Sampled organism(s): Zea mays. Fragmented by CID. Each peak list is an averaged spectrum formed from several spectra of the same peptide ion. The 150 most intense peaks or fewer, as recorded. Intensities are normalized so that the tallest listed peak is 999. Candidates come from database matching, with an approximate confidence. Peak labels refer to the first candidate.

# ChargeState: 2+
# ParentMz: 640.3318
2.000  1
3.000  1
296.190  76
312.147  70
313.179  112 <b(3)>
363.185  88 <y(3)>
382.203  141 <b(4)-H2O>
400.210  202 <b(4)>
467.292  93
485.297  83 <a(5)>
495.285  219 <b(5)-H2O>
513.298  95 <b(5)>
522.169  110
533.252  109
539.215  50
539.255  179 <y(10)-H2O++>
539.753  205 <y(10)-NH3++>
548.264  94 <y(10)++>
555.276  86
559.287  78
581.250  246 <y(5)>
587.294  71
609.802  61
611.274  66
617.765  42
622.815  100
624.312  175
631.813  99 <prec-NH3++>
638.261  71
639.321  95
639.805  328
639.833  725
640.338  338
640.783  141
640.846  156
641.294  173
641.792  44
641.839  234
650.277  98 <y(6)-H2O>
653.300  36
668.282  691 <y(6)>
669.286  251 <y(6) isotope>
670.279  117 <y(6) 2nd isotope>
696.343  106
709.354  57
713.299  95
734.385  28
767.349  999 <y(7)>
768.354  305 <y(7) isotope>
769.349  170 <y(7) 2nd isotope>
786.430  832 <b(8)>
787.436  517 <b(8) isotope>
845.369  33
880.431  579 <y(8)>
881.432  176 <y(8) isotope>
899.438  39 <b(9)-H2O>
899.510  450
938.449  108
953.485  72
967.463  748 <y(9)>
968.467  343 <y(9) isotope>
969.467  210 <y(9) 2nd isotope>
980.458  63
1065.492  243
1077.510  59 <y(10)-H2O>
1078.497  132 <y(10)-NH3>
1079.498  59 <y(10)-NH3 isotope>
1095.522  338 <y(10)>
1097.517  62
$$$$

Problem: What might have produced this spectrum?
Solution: ALQSIVSSMESK (99%)

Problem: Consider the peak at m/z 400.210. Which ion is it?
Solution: The signal at m/z 400.210 is annotated b(4): the first 4 residues (ALQS), charge 1+.